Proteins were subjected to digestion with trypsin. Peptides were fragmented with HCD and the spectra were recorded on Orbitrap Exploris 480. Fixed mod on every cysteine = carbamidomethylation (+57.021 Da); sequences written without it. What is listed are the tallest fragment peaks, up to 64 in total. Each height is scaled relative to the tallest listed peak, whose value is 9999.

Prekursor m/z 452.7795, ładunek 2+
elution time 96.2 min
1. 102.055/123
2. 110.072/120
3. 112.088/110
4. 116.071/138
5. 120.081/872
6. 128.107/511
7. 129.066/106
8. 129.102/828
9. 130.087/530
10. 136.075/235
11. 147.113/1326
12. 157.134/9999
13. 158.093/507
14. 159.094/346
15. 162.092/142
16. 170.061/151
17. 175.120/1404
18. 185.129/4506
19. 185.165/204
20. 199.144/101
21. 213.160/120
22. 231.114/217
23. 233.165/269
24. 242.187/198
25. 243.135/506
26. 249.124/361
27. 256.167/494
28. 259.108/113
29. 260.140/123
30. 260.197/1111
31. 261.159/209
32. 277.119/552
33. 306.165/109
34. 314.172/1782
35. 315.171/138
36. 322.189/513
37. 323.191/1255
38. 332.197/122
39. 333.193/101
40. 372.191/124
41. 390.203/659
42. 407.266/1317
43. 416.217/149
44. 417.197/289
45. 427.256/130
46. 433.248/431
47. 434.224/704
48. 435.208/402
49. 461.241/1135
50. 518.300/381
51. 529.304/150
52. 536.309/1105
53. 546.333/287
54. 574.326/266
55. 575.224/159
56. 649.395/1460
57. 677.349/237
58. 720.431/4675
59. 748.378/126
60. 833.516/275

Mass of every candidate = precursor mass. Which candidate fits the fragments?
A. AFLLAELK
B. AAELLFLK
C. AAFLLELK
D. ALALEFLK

ALALEFLK, listed as D.

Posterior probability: 0.99
Fragment assignments: 102.055 [immonium E]; 120.081 [immonium F]; 129.102 [y1-18]; 130.087 [y1-17]; 147.113 [y1]; 157.134 [a2]; 185.129 [b2]; 233.165 [int(FL-28)]; 242.187 [y2-18]; 243.135 [int(LE)]; 249.124 [int(EF-28)]; 256.167 [b3]; 259.108 [int(EF-18)]; 260.197 [y2]; 261.159 [int(FL)]; 277.119 [int(EF)]; 314.172 [int(ALE)]; 372.191 [int(LEF-18)]; 390.203 [int(LEF)]; 407.266 [y3]; 427.256 [int(LALE)]; 461.241 [int(ALEF)]; 518.300 [y4-18]; 536.309 [y4]; 649.395 [y5]; 720.431 [y6]; 833.516 [y7]